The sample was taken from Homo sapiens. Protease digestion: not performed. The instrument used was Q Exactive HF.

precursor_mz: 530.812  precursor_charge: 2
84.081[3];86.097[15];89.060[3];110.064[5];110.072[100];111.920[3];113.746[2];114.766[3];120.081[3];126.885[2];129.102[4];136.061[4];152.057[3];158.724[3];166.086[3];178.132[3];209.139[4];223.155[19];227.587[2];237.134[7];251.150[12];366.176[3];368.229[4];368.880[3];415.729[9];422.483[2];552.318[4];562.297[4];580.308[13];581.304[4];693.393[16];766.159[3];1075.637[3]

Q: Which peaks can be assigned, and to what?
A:
  368.229 y3 +HVL
  251.150 b2 +HI
  366.176 b3 +D
  580.308 b5 +TI
  693.393 b6 +L
  415.729 b7^2 +H
  562.297 b5-H2O
  223.155 a2
  552.318 a5
  209.139 int. HV-CO
  237.134 int. HV
  86.097 Imm-L/I
  110.072 Imm-H

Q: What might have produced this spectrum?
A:
- HIDTILHVL (confidence 98%)

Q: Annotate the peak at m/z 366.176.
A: Peak at m/z 366.176, assigned b3: the first 3 residues (HID), charge 1+.

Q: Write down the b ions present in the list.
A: b2, b3, b5, b6 and b7.